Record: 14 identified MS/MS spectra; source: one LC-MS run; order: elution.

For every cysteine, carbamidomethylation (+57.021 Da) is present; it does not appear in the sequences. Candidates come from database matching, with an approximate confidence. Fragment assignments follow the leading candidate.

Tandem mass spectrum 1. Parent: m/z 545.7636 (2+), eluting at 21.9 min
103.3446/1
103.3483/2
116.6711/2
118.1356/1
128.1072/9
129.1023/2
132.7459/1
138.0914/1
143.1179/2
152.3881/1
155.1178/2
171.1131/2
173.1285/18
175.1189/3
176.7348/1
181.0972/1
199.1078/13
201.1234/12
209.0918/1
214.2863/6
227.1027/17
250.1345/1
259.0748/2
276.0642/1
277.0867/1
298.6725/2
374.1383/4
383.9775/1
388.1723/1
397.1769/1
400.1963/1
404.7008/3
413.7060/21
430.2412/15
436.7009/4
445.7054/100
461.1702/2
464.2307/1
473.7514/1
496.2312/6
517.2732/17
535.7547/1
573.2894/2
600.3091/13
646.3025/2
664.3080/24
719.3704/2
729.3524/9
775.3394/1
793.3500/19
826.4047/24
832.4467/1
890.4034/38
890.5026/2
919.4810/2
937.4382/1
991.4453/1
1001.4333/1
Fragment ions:
* 175.1189 = y1 +R
* 430.2412 = y4 +PSA
* 517.2732 = y5 +S
* 664.3080 = y6 +M[Oxidation]
* 793.3500 = y7 +E
* 397.1769 = y7++
* 890.4034 = y8 +P
* 445.7054 = y8++
* 991.4453 = y9 +T
* 496.2312 = y9++
* 201.1234 = b2 +VT
* 250.1345 = y5-H2O++
* 600.3091 = y6-CH4SO
* 646.3025 = y6-H2O
* 729.3524 = y7-CH4SO
* 775.3394 = y7-H2O
* 388.1723 = y7-H2O++
* 826.4047 = y8-CH4SO
* 413.7060 = y8-CH4SO++
* 436.7009 = y8-H2O++
* 464.2307 = y9-CH4SO++
* 173.1285 = a2
* 171.1131 = internal TP-CO
* 181.0972 = internal TP-H2O
* 199.1078 = internal TP
* 209.0918 = internal PE-H2O
* 227.1027 = internal PE
* 259.0748 = internal EM[Oxidation]-H2O
* 277.0867 = internal EM[Oxidation]
* 374.1383 = internal PEM[Oxidation]
* 461.1702 = internal PEM[Oxidation]S
Sequence: VTPEM[Oxidation]SPSAR - 0.99

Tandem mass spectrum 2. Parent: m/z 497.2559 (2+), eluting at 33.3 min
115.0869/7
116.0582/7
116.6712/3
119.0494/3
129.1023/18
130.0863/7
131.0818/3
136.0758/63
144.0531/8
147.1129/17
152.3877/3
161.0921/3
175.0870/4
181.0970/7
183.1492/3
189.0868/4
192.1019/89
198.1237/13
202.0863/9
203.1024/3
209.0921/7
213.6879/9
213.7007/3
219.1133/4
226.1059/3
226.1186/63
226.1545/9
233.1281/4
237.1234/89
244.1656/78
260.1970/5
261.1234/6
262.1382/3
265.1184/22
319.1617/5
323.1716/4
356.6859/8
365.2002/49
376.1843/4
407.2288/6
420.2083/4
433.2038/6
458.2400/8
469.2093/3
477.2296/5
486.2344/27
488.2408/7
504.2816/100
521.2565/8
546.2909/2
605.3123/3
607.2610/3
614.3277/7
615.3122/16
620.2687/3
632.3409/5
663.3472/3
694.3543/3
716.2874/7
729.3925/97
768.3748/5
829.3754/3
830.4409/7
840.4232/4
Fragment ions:
* 147.1129 = y1 +K
* 244.1656 = y2 +P
* 407.2288 = y3 +Y
* 504.2816 = y4 +P
* 632.3409 = y5 +Q
* 729.3925 = y6 +P
* 365.2002 = y6++
* 830.4409 = y7 +T
* 265.1184 = b2 +YT
* 129.1023 = y1-H2O
* 130.0863 = y1-NH3
* 226.1545 = y2-H2O
* 615.3122 = y5-NH3
* 356.6859 = y6-NH3++
* 237.1234 = a2
* 198.1237 = internal PQ-CO
* 226.1186 = internal PQ
* 233.1281 = internal PY-CO
* 261.1234 = internal PY
* 323.1716 = internal PQP
* 486.2344 = internal PQPY
* 136.0758 = Y immonium
Sequence: YTPQPYPK - 0.99

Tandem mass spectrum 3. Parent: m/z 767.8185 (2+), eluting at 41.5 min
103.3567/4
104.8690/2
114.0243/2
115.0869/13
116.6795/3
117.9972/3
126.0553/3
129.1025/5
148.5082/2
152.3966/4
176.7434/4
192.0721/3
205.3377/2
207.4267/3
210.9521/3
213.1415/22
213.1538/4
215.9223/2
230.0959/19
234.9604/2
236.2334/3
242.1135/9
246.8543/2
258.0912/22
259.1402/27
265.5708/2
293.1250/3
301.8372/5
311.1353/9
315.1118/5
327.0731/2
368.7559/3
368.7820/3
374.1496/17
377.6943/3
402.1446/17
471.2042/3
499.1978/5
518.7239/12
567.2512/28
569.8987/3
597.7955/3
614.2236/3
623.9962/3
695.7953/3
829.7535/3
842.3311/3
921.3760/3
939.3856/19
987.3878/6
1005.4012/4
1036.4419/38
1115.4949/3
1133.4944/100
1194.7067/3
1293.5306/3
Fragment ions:
* 842.3311 = y7
* 939.3856 = y8 +P
* 1036.4419 = y9 +P
* 518.7239 = y9++
* 1133.4944 = y10 +P
* 567.2512 = y10++
* 1293.5306 = y11 +C
* 695.7953 = y12++ +P
* 242.1135 = b3 +SGP
* 402.1446 = b4 +C
* 499.1978 = b5 +P
* 129.1025 = y1-H2O
* 921.3760 = y8-H2O
* 374.1496 = a4
* 471.2042 = a5
* 230.0959 = internal PC-CO
* 258.0912 = internal PC
* 315.1118 = internal GPC
* 614.2236 = internal PPGSCD
Sequence: SGPCPPPGSCDFEK - 0.90

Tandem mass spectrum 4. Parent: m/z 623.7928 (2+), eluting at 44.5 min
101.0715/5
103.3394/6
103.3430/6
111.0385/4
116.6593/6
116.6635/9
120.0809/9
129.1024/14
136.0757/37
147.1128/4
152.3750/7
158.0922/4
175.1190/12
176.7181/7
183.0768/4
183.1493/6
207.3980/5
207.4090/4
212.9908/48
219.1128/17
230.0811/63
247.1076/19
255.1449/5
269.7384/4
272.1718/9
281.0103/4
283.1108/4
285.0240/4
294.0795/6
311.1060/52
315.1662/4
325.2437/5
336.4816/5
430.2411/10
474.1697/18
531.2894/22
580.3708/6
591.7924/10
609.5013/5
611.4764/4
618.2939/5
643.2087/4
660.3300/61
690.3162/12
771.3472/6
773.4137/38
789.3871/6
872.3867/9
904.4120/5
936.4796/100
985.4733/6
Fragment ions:
* 175.1190 = y1 +R
* 272.1718 = y2 +P
* 430.2411 = y4 +SA
* 531.2894 = y5 +T
* 660.3300 = y6 +E
* 773.4137 = y7 +I
* 936.4796 = y8 +Y
* 311.1060 = b2 +YM[Oxidation]
* 474.1697 = b3 +Y
* 158.0922 = y1-NH3
* 255.1449 = y2-NH3
* 247.1076 = b2-CH4SO
* 283.1108 = a2
* 591.7924 = precursor-CH4SO++
* 136.0757 = Y immonium
Sequence: YM[Oxidation]YIETSAPR - 0.99

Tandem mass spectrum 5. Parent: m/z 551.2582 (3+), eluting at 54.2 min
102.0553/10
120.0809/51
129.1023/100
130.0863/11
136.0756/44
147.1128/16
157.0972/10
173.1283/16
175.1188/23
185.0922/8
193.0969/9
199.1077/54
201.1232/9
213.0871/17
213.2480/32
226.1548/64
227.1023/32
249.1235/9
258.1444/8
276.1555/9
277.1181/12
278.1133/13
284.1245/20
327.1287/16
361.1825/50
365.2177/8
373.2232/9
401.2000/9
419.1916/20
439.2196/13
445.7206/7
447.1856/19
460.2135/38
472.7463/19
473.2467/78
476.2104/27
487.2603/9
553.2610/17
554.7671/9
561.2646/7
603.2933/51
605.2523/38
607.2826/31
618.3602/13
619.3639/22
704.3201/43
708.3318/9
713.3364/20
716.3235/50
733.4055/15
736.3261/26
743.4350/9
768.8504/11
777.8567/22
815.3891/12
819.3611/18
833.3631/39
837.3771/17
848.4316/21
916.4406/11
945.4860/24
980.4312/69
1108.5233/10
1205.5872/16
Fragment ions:
* 147.1128 = y1 +K
* 276.1555 = y2 +E
* 439.2196 = y3 +Y
* 553.2610 = y4 +N
* 716.3235 = y5 +Y
* 815.3891 = y6 +V
* 916.4406 = y7 +T
* 460.2135 = b4
* 607.2826 = b5 +F
* 736.3261 = b6 +E
* 837.3771 = b7 +T
* 419.1916 = b7++
* 129.1023 = y1-H2O
* 130.0863 = y1-NH3
* 258.1444 = y2-H2O
* 819.3611 = b7-H2O
* 708.3318 = a6
* 102.0553 = E immonium
* 120.0809 = F immonium
* 136.0756 = Y immonium
Sequence: TRSDFETVYNYEK - 0.99

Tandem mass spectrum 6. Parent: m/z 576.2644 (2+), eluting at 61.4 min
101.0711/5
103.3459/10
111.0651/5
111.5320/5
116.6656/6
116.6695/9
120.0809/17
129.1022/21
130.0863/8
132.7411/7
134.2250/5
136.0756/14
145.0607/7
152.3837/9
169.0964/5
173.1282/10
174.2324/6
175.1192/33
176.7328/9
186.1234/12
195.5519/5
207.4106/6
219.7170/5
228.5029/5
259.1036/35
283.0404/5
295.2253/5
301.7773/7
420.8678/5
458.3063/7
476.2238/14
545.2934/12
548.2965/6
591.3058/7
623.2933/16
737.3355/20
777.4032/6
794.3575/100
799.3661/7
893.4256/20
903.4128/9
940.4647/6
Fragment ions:
* 175.1192 = y1 +R
* 476.2238 = y3 +WD
* 623.2933 = y4 +F
* 737.3355 = y5 +N
* 794.3575 = y6 +G
* 893.4256 = y7 +V
* 145.0607 = b2 +SG
* 259.1036 = b3 +N
* 120.0809 = F immonium
Sequence: SGNVGNFWDR - 0.99

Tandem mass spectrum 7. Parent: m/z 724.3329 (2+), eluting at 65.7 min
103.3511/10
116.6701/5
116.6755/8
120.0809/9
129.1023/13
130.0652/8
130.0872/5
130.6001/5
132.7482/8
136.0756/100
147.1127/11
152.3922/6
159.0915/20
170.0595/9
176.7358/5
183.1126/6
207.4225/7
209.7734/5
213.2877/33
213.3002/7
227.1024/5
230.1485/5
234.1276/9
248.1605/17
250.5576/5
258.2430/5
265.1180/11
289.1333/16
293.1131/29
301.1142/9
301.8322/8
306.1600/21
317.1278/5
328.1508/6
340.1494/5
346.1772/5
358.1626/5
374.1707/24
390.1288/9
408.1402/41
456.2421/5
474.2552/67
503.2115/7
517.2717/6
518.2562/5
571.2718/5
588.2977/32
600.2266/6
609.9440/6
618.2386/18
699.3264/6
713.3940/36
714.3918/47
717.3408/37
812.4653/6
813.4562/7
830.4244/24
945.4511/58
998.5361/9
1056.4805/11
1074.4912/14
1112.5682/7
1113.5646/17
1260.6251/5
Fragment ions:
* 147.1127 = y1 +K
* 248.1605 = y2 +T
* 474.2552 = y4 +PE
* 588.2977 = y5 +N
* 717.3408 = y6 +E
* 830.4244 = y7 +L
* 945.4511 = y8 +D
* 1074.4912 = y9 +E
* 374.1707 = b3 +[Gln->pyro-Glu]-QVY
* 503.2115 = b4 +E
* 618.2386 = b5 +D
* 129.1023 = y1-H2O
* 130.0872 = y1-NH3
* 230.1485 = y2-H2O
* 456.2421 = y4-H2O
* 571.2718 = y5-NH3
* 699.3264 = y6-H2O
* 1056.4805 = y9-H2O
* 600.2266 = b5-H2O
* 183.1126 = a2
* 346.1772 = a3
* 227.1024 = internal PE
* 265.1180 = internal YE-CO
* 293.1131 = internal YE
* 328.1508 = internal PET
* 340.1494 = internal EDL-H2O
* 358.1626 = internal EDL
* 390.1288 = internal YED-H2O
* 408.1402 = internal YED
* 136.0756 = Y immonium
Sequence: [Gln->pyro-Glu]-QVYEDLENPETK - 0.99

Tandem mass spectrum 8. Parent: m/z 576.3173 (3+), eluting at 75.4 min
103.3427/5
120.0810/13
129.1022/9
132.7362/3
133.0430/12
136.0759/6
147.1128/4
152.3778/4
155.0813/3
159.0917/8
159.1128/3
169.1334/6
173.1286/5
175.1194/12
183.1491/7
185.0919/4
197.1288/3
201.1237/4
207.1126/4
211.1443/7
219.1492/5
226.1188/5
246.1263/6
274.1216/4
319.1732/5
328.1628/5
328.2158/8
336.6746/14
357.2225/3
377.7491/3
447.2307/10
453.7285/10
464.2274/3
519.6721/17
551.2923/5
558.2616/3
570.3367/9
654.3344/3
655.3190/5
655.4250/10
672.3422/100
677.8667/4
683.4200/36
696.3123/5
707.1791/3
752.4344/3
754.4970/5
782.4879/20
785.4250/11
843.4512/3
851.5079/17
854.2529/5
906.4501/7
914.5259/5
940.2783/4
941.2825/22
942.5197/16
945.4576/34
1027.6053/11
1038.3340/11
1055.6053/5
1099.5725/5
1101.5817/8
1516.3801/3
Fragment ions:
* 175.1194 = y1 +R
* 319.1732 = y3 +GS
* 447.2307 = y4 +Q
* 672.3422 = y6 +PQ
* 336.6746 = y6++
* 785.4250 = y7 +L
* 945.4576 = y8 +C
* 201.1237 = b2 +SL
* 357.2225 = b3 +R
* 570.3367 = b5 +VN
* 683.4200 = b6 +L
* 782.4879 = b7 +V
* 942.5197 = b8 +C
* 1055.6053 = b9 +L
* 558.2616 = y5-NH3
* 654.3344 = y6-H2O
* 655.3190 = y6-NH3
* 328.1628 = y6-NH3++
* 464.2274 = y8-H2O++
* 173.1286 = a2
* 655.4250 = a6
* 754.4970 = a7
* 914.5259 = a8
* 1027.6053 = a9
* 183.1491 = internal LP-CO
* 211.1443 = internal LP
* 226.1188 = internal PQ
* 246.1263 = internal CL-CO
* 274.1216 = internal CL
* 133.0430 = C(cam) immonium
Sequence: SLRVNLVCLPQQGSR - 0.99

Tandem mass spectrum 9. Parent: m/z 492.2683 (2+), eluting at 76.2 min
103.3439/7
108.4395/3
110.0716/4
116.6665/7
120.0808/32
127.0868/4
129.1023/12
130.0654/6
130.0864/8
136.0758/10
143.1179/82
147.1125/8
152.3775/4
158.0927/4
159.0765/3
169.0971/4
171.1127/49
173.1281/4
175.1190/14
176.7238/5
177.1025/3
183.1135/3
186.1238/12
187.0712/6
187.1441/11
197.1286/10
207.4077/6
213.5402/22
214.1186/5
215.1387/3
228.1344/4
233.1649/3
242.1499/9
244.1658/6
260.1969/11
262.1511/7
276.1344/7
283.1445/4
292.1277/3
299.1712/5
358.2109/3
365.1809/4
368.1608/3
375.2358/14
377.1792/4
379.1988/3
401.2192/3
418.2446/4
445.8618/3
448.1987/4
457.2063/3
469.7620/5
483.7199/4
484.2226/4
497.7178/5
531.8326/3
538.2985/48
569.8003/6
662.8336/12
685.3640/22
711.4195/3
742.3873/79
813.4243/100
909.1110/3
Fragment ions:
* 175.1190 = y1 +R
* 262.1511 = y2 +S
* 375.2358 = y3 +L
* 538.2985 = y4 +Y
* 685.3640 = y5 +F
* 742.3873 = y6 +G
* 813.4243 = y7 +A
* 171.1127 = b2 +GL
* 242.1499 = b3 +A
* 299.1712 = b4 +G
* 158.0927 = y1-NH3
* 358.2109 = y3-NH3
* 143.1179 = a2
* 276.1344 = internal AGF
* 368.1608 = internal GFY
* 120.0808 = F immonium
* 136.0758 = Y immonium
Sequence: GLAGFYLSR - 0.99

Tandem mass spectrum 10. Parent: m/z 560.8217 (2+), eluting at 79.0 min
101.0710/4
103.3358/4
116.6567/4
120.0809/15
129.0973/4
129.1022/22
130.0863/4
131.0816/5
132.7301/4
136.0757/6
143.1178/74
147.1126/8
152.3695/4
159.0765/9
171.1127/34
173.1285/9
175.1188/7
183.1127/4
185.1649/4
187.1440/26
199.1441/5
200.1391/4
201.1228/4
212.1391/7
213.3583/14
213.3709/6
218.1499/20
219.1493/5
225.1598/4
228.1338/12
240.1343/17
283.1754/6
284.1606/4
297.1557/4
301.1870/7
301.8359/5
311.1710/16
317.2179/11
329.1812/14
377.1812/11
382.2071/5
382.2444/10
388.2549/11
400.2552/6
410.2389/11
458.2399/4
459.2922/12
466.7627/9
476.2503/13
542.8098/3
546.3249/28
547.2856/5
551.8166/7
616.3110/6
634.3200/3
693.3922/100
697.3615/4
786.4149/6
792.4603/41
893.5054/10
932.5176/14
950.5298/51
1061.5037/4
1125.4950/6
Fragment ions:
* 147.1126 = y1 +K
* 218.1499 = y2 +A
* 317.2179 = y3 +V
* 388.2549 = y4 +A
* 459.2922 = y5 +A
* 546.3249 = y6 +S
* 693.3922 = y7 +F
* 792.4603 = y8 +V
* 893.5054 = y9 +T
* 950.5298 = y10 +G
* 171.1127 = b2 +GL
* 228.1338 = b3 +G
* 329.1812 = b4 +T
* 129.1022 = y1-H2O
* 130.0863 = y1-NH3
* 201.1228 = y2-NH3
* 932.5176 = y10-H2O
* 466.7627 = y10-H2O++
* 311.1710 = b4-H2O
* 410.2389 = b5-H2O
* 786.4149 = b9-H2O
* 143.1178 = a2
* 200.1391 = a3
* 301.1870 = a4
* 551.8166 = precursor-H2O++
* 131.0816 = internal GT-CO
* 159.0765 = internal GT
* 377.1812 = internal FSAA
* 120.0809 = F immonium
Sequence: GLGTVFSAAVAK - 0.99

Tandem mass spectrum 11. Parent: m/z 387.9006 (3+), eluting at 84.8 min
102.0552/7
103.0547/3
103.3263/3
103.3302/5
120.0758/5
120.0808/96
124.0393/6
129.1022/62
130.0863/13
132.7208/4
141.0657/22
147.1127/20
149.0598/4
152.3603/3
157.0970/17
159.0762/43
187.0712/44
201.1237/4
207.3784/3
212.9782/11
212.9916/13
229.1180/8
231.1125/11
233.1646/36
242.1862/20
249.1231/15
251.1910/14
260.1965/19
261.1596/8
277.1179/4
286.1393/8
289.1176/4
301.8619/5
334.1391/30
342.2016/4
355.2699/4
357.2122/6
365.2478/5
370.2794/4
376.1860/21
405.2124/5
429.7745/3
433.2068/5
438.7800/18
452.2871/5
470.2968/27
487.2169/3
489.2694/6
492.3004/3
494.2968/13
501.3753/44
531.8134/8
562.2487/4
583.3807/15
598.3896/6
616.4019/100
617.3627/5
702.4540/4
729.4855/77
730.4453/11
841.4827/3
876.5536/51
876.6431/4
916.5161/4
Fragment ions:
* 147.1127 = y1 +K
* 260.1965 = y2 +L
* 501.3753 = y4 +LK
* 251.1910 = y4++
* 616.4019 = y5 +D
* 729.4855 = y6 +L
* 365.2478 = y6++
* 876.5536 = y7 +F
* 438.7800 = y7++
* 531.8134 = y9++ +GE
* 157.0970 = b2 +VG
* 286.1393 = b3 +E
* 433.2068 = b4 +F
* 130.0863 = y1-NH3
* 242.1862 = y2-H2O
* 370.2794 = y3-H2O
* 598.3896 = y5-H2O
* 429.7745 = y7-H2O++
* 494.2968 = y8-H2O++
* 129.1022 = a2
* 405.2124 = a4
* 159.0762 = internal GE-CO
* 187.0712 = internal GE
* 201.1237 = internal LD-CO
* 229.1180 = internal LD
* 233.1646 = internal FL-CO
* 249.1231 = internal EF-CO
* 261.1596 = internal FL
* 277.1179 = internal EF
* 334.1391 = internal GEF
* 342.2016 = internal LDL
* 355.2699 = internal LKL
* 357.2122 = internal DLK
* 376.1860 = internal FLD
* 470.2968 = internal LDLK
* 489.2694 = internal FLDL
* 102.0552 = E immonium
* 120.0808 = F immonium
Sequence: VGEFLDLKLK - 0.99

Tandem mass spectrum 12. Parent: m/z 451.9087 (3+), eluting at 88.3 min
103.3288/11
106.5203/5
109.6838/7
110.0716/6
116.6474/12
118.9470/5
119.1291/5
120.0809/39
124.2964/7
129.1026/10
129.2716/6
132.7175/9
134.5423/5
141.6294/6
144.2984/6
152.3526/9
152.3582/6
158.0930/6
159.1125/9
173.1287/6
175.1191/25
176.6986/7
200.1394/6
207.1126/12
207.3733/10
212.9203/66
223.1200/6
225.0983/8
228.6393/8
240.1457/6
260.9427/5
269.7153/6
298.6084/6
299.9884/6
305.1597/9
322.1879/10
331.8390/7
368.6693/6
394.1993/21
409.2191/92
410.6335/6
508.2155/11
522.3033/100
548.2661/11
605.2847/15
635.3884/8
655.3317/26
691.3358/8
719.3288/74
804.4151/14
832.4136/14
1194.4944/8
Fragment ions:
* 175.1191 = y1 +R
* 322.1879 = y2 +F
* 409.2191 = y3 +S
* 522.3033 = y4 +L
* 635.3884 = y5 +I
* 548.2661 = b4
* 605.2847 = b5 +G
* 719.3288 = b6 +N
* 832.4136 = b7 +I
* 158.0930 = y1-NH3
* 305.1597 = y2-NH3
* 240.1457 = b2-CH4SO
* 655.3317 = b6-CH4SO
* 691.3358 = a6
* 804.4151 = a7
* 120.0809 = F immonium
Sequence: M[Oxidation]RPFGNILSFR - 0.99

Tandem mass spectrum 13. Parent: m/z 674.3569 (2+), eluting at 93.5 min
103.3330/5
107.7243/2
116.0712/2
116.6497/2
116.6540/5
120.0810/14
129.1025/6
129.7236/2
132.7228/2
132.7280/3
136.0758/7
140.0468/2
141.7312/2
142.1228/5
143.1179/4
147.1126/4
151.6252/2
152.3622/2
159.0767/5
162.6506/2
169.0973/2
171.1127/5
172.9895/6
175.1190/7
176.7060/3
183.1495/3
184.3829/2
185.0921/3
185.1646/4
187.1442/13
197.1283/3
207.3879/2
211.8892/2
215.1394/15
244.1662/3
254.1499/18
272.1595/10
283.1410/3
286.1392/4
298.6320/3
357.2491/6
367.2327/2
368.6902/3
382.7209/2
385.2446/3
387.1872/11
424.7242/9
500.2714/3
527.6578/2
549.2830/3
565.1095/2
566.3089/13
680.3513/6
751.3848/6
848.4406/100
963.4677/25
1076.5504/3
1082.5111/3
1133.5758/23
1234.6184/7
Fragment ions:
* 175.1190 = y1 +R
* 566.3089 = y4 +PFF
* 680.3513 = y5 +N
* 751.3848 = y6 +A
* 848.4406 = y7 +P
* 424.7242 = y7++
* 963.4677 = y8 +D
* 1076.5504 = y9 +L
* 1133.5758 = y10 +G
* 1234.6184 = y11 +T
* 215.1394 = b2 +IT
* 272.1595 = b3 +G
* 385.2446 = b4 +L
* 500.2714 = b5 +D
* 549.2830 = y4-NH3
* 197.1283 = b2-H2O
* 254.1499 = b3-H2O
* 367.2327 = b4-H2O
* 187.1442 = a2
* 244.1662 = a3
* 357.2491 = a4
* 143.1179 = internal GL-CO
* 159.0767 = internal TG
* 169.0973 = internal PA
* 171.1127 = internal GL
* 283.1410 = internal PAN
* 286.1392 = internal GLD
* 387.1872 = internal TGLD
* 120.0810 = F immonium
Sequence: ITGLDPANPFFR - 0.99

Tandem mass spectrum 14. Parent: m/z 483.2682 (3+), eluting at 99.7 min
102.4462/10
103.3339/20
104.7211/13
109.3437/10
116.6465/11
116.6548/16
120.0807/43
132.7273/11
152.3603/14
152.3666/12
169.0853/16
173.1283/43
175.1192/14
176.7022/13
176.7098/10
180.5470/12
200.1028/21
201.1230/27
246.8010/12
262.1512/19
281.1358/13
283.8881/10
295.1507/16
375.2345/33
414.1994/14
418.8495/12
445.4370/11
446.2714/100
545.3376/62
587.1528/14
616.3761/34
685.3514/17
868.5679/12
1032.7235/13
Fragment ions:
* 175.1192 = y1 +R
* 262.1512 = y2 +S
* 375.2345 = y3 +L
* 446.2714 = y4 +A
* 545.3376 = y5 +V
* 616.3761 = y6 +A
* 201.1230 = b2 +SI
* 685.3514 = b7
* 173.1283 = a2
* 200.1028 = internal AQ
* 414.1994 = internal QLGD
* 120.0807 = F immonium
Sequence: SIAQLGDFAVALSR - 0.99

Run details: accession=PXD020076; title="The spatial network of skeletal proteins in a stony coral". Material from Stylophora pistillata was analysed. The sample: material: skeleton (cleaned skeletal powder); treatment: BS3 cross-linking; extract: EDTA-soluble skeletal organic matrix. The enzyme used for digestion was trypsin. Spectra from Q Exactive HF.